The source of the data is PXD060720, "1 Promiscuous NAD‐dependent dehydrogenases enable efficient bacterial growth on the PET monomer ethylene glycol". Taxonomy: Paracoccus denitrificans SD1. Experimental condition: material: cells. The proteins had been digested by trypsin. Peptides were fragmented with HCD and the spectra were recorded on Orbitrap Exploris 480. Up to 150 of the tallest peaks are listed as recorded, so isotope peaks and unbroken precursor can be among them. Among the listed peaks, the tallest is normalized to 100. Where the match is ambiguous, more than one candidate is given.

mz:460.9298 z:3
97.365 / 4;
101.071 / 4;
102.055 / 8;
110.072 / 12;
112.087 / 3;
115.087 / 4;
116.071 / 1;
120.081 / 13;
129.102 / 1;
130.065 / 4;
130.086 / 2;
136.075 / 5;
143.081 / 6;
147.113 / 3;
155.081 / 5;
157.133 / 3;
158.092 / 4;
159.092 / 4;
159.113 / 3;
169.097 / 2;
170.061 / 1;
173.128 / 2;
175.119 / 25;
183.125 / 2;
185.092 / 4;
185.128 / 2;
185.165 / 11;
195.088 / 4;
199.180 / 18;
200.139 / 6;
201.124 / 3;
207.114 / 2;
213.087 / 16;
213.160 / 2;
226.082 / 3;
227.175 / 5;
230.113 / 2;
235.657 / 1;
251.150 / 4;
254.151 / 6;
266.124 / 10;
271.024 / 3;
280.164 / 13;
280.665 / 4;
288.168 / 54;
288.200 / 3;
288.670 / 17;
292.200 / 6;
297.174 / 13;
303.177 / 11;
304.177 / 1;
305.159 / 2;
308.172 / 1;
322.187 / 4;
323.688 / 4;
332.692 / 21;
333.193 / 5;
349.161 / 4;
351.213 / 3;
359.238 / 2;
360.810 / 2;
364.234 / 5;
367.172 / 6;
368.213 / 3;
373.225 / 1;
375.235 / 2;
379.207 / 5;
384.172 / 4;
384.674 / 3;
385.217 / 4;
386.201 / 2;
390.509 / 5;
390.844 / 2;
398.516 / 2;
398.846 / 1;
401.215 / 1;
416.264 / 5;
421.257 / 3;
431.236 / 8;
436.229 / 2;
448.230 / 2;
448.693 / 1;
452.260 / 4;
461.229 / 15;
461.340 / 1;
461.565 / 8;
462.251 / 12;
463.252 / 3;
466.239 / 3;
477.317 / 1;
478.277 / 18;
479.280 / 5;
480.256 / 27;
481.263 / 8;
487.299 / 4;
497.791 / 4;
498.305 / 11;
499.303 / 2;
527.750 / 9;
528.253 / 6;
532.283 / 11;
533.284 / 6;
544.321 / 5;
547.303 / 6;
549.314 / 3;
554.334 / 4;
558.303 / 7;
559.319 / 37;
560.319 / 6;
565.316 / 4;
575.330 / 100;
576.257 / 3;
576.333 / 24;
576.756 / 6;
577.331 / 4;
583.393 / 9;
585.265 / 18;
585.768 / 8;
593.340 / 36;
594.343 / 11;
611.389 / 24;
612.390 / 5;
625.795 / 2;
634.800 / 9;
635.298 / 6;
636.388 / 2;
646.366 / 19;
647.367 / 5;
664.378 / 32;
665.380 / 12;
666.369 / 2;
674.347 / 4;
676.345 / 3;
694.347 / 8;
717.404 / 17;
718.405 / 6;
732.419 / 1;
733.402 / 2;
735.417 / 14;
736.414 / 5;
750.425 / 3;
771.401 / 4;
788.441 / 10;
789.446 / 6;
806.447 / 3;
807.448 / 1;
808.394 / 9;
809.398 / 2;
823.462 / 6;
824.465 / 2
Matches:
- HGATILAAAPGVFR (high, 99%)
Monoisotopic mass: 1379.7674 Da
Precursor error: +0.1 ppm
Intensity explained: 56%
Source protein: AMP-dependent synthetase and ligase (Pden_0953, A1B0M0)
Protein positions: 233-246
Protein's organism: Paracoccus denitrificans
Residues the ladder does not order: H1-G2
Ion assignments:
* 175.119 = y1
* 322.187 = y2
* 421.257 = y3
* 478.277 = y4
* 575.330 = y5
* 288.168 = y5²⁺
* 646.366 = y6
* 323.688 = y6²⁺
* 717.404 = y7
* 788.441 = y8
* 195.088 = b2
* 266.124 = b3
* 367.172 = b4
* 480.256 = b5
* 593.340 = b6
* 297.174 = b6²⁺
* 664.378 = b7
* 332.692 = b7²⁺
* 735.417 = b8
* 368.213 = b8²⁺
* 806.447 = b9
* 452.260 = b10²⁺
* 158.092 = y1-NH3
* 304.177 = y2-H2O
* 305.159 = y2-NH3
* 558.303 = y5-NH3
* 349.161 = b4-H2O
* 115.087 = int. AA-CO
* 143.081 = int. AA
* 155.081 = int. PG
* 157.133 = int. LA-CO
* 169.097 = int. AP
* 185.128 = int. LA
* 199.180 = int. IL-CO
* 227.175 = int. IL
* 230.113 = int. GAT
* 254.151 = int. PGV
* 401.215 = int. PGVF
* 110.072 = imm. H
* 112.087 = imm. R-NH3
* 120.081 = imm. F
* 288.670 = y5²⁺+i
* 333.193 = b7²⁺+i
* 479.280 = y4+i
* 481.263 = b5+i
* 576.333 = y5+i
* 577.331 = y5+2i
* 594.343 = b6+i
* 647.367 = y6+i
* 665.380 = b7+i
* 718.405 = y7+i
* 736.414 = b8+i
* 789.446 = y8+i
* 807.448 = b9+i